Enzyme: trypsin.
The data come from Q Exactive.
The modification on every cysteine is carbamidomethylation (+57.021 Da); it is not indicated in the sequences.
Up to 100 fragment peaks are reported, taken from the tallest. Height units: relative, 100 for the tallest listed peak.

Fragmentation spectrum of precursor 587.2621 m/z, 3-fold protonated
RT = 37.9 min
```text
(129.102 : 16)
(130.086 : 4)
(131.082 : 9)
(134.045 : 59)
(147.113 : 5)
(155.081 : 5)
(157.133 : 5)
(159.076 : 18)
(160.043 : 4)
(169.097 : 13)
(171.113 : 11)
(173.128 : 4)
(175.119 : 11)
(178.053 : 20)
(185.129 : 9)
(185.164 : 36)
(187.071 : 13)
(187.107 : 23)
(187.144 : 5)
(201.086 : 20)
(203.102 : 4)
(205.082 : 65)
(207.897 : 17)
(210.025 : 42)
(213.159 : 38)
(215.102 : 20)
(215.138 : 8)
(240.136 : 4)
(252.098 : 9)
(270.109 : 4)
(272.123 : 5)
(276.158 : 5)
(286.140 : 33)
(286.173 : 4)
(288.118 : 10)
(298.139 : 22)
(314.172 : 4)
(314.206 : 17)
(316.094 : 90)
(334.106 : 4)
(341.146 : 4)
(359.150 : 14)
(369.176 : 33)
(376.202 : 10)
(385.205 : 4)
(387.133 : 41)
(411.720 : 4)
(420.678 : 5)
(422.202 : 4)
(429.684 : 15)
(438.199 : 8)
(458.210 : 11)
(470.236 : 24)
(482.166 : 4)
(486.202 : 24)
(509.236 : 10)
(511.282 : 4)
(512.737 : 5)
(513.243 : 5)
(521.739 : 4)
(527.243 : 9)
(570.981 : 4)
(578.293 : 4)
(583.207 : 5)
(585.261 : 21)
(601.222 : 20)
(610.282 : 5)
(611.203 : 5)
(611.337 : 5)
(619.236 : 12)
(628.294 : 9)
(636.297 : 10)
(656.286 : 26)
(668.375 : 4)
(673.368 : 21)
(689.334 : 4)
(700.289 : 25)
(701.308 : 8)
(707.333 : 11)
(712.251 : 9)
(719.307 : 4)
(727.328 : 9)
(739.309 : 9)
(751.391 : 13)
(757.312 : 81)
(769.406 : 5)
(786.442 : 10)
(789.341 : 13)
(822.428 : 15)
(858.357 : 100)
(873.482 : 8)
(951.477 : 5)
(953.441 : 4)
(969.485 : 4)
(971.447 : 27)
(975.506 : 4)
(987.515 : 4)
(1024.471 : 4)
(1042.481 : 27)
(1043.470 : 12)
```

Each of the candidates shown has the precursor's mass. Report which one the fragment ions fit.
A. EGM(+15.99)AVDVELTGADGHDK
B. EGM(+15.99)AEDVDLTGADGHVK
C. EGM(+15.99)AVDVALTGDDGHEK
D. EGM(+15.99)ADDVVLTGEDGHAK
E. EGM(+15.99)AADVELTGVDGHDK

Choose C, EGM(+15.99)AVDVALTGDDGHEK. Matches (b and y ions) = 6 for A, 3 for B, 15 for C, 3 for D and 4 for E.

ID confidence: fairly high
What each peak is:
147.113,y1 +K
276.158,y2 +E
470.236,y4 +GH
585.261,y5 +D
700.289,y6 +D
757.312,y7 +G
858.357,y8 +T
429.684,y8²⁺
971.447,y9 +L
1042.481,y10 +A
521.739,y10²⁺
187.071,b2 +EG
334.106,b3 +M(+15.99)
619.236,b6 +AVD
789.341,b8 +VA
129.102,y1-H2O
130.086,y1-NH3
739.309,y7-H2O
420.678,y8-H2O²⁺
953.441,y9-H2O
1024.471,y10-H2O
512.737,y10-H2O²⁺
270.109,b3-CH4SO
316.094,b3-H2O
341.146,b4-CH4SO
387.133,b4-H2O
486.202,b5-H2O
601.222,b6-H2O
159.076,a2
286.140,AVD internal
286.173,ALT internal
314.172,VDV internal
385.205,AVDV internal
513.243,y10-H2O²⁺+i